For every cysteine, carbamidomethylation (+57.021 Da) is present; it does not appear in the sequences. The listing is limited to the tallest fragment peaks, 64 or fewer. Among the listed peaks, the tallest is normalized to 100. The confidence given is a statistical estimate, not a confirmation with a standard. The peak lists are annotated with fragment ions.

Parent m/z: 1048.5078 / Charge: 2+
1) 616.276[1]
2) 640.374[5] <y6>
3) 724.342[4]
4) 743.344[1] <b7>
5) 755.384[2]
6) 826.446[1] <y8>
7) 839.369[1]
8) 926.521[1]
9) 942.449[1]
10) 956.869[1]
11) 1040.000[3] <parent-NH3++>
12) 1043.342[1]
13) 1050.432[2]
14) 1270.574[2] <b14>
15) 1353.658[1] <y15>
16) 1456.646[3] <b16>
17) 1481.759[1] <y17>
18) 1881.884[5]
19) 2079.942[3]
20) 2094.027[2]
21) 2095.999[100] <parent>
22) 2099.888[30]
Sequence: NVWNTGAAGGDGAVADPSAPIR (60%) / none of these (40%)
Precursor neutral mass: 2095.001 Da

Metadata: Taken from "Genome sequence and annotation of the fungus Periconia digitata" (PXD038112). The sample material stems from Periconia digitata. Conditions of this sample: strain: Y3 (CNCM I-4278); material: mycelium. Proteins were cut into peptides with trypsin. Instrument for these spectra: timsTOF Pro.